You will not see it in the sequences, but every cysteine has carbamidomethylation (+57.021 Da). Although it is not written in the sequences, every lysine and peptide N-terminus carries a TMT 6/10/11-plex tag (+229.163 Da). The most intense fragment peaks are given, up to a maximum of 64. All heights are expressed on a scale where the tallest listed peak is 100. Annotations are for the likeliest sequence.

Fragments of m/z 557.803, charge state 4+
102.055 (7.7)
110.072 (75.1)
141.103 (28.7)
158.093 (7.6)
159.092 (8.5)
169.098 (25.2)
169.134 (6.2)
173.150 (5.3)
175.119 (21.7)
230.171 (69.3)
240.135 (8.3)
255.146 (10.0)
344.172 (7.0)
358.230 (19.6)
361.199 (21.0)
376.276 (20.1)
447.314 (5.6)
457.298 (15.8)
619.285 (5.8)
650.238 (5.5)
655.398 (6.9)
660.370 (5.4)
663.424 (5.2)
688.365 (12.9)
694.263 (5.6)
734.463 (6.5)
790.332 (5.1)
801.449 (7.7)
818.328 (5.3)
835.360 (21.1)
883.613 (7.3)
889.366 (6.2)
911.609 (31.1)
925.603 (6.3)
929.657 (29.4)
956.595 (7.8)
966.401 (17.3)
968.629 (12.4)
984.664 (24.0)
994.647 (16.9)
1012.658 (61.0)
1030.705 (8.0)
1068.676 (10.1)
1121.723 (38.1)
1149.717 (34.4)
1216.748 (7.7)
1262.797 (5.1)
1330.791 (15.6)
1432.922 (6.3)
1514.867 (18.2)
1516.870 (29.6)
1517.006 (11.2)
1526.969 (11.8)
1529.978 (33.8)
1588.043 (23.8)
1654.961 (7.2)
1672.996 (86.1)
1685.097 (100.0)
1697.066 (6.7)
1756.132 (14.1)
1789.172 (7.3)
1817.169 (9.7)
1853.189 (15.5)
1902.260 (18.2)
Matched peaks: {"y1+ +R": 175.12, "y2+ +W": 361.20, "y4+ +EE": 619.29, "y6+ +SE": 835.36, "y7+ +M": 966.40, "b1+ +Q": 358.23, "b2+ +V": 457.30, "b4+ +PK": 911.61, "b5+ +T": 1012.66, "b6+ +H": 1149.72, "b7+ +L": 1262.80, "y1-NH3+": 158.09, "y2-NH3+": 344.17, "y6-NH3+": 818.33, "b5-H2O+": 994.65, "a4+": 883.61, "a5+": 984.66, "a6+": 1121.72, "Imm-E": 102.06, "Imm-H": 110.07, "Imm-W": 159.09, "cleaved tag": 230.17}
Call: QVPKTHLMSEEEWR
Chance of being right: 0.99
PTMs: only the fixed ones | Calculated mass: 2227.1825 Da | Cleavages seen: 10 of 13 | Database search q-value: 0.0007 | Taxon: Homo sapiens | Neutral mass: 2227.183 Da | Residues the ladder does not order: P3-K4, S9-E10

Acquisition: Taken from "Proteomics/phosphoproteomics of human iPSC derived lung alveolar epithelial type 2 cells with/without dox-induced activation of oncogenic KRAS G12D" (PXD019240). Taxon: Homo sapiens. The sample: strain: iPSC line with NKX2-1 GFP and SFTPC tdTomato reporters; material: iPSC-derived alveolar epithelial type 2 cells; genotype: doxycycline-inducible KRAS G12D in AAVS1; extract: whole proteome; tmt mix: doxycycline vs vehicle. Proteins were subjected to digestion with trypsin. The spectra were recorded on Q Exactive HF-X. Where isotope peaks gave a fragment's charge, it was converted to its singly charged m/z.